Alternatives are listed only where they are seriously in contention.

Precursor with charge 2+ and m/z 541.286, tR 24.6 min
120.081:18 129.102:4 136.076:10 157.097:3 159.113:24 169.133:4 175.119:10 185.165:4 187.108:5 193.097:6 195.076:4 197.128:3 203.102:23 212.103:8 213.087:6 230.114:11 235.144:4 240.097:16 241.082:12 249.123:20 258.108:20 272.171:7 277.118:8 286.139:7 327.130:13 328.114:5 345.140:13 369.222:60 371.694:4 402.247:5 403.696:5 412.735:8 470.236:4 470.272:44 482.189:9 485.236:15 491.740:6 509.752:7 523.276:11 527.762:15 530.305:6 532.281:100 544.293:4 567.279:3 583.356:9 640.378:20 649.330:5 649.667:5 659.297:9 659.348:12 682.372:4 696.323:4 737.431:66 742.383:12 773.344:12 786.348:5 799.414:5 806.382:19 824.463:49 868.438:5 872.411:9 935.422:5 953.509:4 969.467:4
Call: QESPGITPPR - 99%
Formula: C46H76N14O16 | Theoretical neutral mass: 1080.5564 Da | Intensity explained: 57% | Bond coverage: 9 of 9 | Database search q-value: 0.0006 | Protein's organism: Mus musculus | Precursor neutral mass: 1080.557 Da | Residues the ladder does not order: none
Peak labels: 175.119 y1, 230.114 a2, 240.097 b2-H2O, 241.082 b2-NH3, 258.108 b2, 272.171 y2, 327.130 b3-H2O, 328.114 b3-NH3, 345.140 b3, 369.222 y3, 412.735 y8^2, 470.272 y4, 482.189 b5-NH3, 532.281 prec-H2O^2, 583.356 y5, 640.378 y6, 696.323 b7-NH3, 737.431 y7, 824.463 y8, 953.509 y9

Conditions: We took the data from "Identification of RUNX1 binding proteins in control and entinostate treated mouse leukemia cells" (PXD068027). The origin of the sample is Mus musculus. Proteolytic enzyme: trypsin. Acquired on Orbitrap Fusion Lumos with HCD.